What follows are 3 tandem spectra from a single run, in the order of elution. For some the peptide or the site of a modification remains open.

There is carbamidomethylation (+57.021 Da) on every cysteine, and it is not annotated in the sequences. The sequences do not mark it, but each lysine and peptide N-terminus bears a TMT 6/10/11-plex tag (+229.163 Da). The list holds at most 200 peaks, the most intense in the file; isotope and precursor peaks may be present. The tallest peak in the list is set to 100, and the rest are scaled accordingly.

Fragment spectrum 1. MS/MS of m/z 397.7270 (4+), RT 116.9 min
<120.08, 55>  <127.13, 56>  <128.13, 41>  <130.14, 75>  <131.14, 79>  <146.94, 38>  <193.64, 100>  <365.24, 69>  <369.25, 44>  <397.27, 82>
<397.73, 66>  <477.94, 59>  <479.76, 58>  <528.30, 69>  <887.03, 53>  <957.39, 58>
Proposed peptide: no reliable match
Measured neutral mass: 1586.879 Da

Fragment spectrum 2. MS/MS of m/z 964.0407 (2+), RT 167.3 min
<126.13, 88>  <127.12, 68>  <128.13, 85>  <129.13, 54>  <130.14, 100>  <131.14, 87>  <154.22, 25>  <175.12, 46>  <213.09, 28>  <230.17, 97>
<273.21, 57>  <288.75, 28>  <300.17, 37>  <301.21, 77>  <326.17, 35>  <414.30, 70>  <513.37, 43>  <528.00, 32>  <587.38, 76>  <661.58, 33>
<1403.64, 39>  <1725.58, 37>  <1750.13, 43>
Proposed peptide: not identified
Measured neutral mass: 1926.067 Da

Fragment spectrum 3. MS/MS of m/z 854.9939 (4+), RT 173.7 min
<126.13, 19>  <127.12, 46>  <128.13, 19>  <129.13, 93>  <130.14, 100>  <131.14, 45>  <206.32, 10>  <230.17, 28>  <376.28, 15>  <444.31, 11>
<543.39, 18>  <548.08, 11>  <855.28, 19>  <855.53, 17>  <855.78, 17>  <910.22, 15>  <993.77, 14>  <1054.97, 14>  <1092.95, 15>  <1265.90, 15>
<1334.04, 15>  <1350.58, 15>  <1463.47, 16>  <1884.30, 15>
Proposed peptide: no confident match
Measured neutral mass: 3415.946 Da

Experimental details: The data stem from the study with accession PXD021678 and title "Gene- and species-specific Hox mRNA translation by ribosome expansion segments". Source species: Mus musculus. The sample: strain: FVB; material: embryo lysate; time: embryonic day 11.5; extract: 4xS1m aptamer RNA pulldown, RNase A eluate. Digestion protease: trypsin. MS2 spectra: HCD, acquired on LTQ Orbitrap Elite. Fragments were measured at unit resolution, so match them within 0.5 m/z.